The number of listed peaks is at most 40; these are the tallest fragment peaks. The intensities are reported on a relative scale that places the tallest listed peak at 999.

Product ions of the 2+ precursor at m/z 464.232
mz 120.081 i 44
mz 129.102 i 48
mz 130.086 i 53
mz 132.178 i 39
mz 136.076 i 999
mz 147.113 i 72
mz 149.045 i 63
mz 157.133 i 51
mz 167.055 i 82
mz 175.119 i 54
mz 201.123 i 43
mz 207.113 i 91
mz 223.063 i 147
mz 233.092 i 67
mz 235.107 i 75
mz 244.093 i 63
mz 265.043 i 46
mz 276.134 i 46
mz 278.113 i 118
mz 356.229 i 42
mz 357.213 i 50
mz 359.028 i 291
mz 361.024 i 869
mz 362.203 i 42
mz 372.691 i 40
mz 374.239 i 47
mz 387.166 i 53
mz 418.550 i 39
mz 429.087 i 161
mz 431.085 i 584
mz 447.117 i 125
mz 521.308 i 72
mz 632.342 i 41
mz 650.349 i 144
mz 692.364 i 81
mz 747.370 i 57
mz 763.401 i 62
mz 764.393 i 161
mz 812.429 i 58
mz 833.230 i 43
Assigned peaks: 147.113 (y(1) +K) | 374.239 (y(3) +QV) | 521.308 (y(4) +F) | 650.349 (y(5) +E) | 764.393 (y(6) +N) | 278.113 (b(2) +YN) | 129.102 (y(1)-H2O) | 130.086 (y(1)-NH3) | 356.229 (y(3)-H2O) | 357.213 (y(3)-NH3) | 632.342 (y(5)-H2O) | 747.370 (y(6)-NH3) | 120.081 (F immonium) | 136.076 (Y immonium)
Candidate peptides:
1) YNEFQVK (99%)
Formula: C43H62N10O13
Bond coverage: 5 of 6
Measured neutral mass: 926.449 Da

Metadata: The sample is from Chlamydomonas reinhardtii. The sample: material: soluble secretome of mating gametes; extract: SDS-PAGE gel slice, tryptic digest. Protein cleavage by trypsin. Spectra were acquired on Orbitrap Fusion.